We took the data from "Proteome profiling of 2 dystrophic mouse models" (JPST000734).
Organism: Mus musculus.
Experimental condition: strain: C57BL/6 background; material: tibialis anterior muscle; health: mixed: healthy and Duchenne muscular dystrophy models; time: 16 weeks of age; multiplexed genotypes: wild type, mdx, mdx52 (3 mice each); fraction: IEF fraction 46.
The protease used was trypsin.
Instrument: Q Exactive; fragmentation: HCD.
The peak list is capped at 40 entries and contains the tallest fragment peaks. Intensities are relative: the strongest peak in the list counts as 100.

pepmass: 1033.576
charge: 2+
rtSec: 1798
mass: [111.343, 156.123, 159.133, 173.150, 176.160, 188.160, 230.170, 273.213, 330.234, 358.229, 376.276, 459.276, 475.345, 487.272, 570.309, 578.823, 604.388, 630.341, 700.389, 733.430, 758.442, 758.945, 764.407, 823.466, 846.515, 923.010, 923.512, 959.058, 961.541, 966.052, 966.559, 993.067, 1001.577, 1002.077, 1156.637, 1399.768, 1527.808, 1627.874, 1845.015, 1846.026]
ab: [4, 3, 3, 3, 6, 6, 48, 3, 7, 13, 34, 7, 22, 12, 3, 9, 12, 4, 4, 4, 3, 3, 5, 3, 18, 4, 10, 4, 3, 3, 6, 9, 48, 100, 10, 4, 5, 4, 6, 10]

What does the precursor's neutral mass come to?
With 1.00728 as the proton mass, (m/z − 1.00728) × 2 = 2065.137 Da.

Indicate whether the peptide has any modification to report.
Yes, the peptide is modified: a TMT 6/10/11-plex tag on the N-terminus, oxidation on M3, a TMT 6/10/11-plex tag on K5 and a TMT 6/10/11-plex tag on K11.

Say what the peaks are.
376.276 -> y1+ +K[TMT6plex] | 475.345 -> y2+ +V | 604.388 -> y3+ +E | 733.430 -> y4+ +E | 846.515 -> y5+ +L | 961.541 -> y6+ +D | 358.229 -> b1+ +[TMT6plex]-Q | 487.272 -> b2+ +E | 570.309 -> b3-CH4SO+ | 1156.637 -> b6-CH4SO+ | 1527.808 -> b9-CH4SO+ | 330.234 -> a1+ | 459.276 -> a2+ | 1001.577 -> p-CH4SO++ | 230.170 -> whole tag | 1002.077 -> p-CH4SO++ iso1

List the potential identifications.
[TMT6plex]-QEM[Oxidation]NK[TMT6plex]DLEEVK[TMT6plex], 0.99